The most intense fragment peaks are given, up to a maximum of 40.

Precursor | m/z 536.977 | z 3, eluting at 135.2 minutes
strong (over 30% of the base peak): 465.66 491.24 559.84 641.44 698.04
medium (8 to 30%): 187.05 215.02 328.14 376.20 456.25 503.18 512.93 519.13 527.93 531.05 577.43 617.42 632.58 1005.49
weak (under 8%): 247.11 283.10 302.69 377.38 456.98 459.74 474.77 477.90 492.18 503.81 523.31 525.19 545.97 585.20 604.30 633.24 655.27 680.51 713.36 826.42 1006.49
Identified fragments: 376.20: y1 +K(tmt); 491.24: y2 +D; 604.30: y3 +L; 302.69: y3++; 512.93: y7++; 577.43: y8++ +E; 641.44: y9++ +Q; 698.04: y10++ +I; 215.02: b2 +DV; 328.14: b3 +I; 585.20: b5 +QE; 474.77: b8++ +LHL; 1005.49: b9 +G; 503.18: b9++; 559.84: b10++ +L; 617.42: b11++ +D; 187.05: a2; 456.25: b4 or y6++; 465.66: y10+++ or b8-H2O++; 531.05: parent-H2O+++; 377.38: y1 isotope; 492.18: y2 isotope; 1006.49: b9 isotope
Shortlist:
1. DVIQELHLGLDK(tmt) | 99%
Mods: a TMT 6/10/11-plex tag on K12; Elemental formula: C69[13C]4H122N17[15N]O22; Explained intensity: 84%; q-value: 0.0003; Observed mass: 1607.909 Da

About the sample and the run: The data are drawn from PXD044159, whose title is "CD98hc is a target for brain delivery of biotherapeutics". Material from Homo sapiens was analysed. Proteolytic enzyme: trypsin. The measurements used Orbitrap Fusion as the mass spectrometer and CID for fragmentation. MS2 resolution: low (0.5 m/z tolerance).